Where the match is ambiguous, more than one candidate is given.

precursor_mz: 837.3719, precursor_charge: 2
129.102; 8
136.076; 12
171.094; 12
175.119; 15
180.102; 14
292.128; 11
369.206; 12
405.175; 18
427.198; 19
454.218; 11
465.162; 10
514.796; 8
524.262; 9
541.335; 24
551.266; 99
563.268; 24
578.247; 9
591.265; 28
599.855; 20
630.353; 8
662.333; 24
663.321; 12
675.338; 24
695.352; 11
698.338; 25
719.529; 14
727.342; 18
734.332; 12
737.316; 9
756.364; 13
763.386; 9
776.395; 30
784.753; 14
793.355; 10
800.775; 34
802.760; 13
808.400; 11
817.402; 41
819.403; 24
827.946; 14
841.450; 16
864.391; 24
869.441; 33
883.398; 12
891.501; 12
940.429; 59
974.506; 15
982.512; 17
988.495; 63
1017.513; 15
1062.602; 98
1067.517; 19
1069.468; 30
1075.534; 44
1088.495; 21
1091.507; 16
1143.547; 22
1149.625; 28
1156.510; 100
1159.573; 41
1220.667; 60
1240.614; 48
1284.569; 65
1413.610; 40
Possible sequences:
1. LM(ox)EGASEGGQFPC(cam)FK (0.99)
Elemental formula: C72H108N18O24S2 | Mass error: +4.0 ppm | Explained intensity: 28% | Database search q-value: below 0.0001 | Protein's organism: Toxoplasma gondii | Measured neutral mass: 1672.729 Da
Peak labels:
454.218  y3
551.266  y4
698.338  y5
883.398  y7
940.429  y8
1069.468  y9
1156.510  y10
1284.569  y12
1413.610  y13
129.102  y1-H2O

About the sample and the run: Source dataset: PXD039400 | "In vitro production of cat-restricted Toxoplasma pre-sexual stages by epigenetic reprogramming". Species listed for the study: Homo sapiens and Toxoplasma gondii RH. The sample: strain: RH AP2XII-1 mAID / AP2XI-2 mAID; material: infected human foreskin fibroblast cells; genotype: AP2XII-1 and AP2XI-2 conditional double knockdown (auxin-inducible degron); treatment: indole-3-acetic acid (AP2 depletion); time: 48 h; medium: DMEM with 10% fetal bovine serum. Digested with trypsin. Note that the instrument was Q Exactive HF.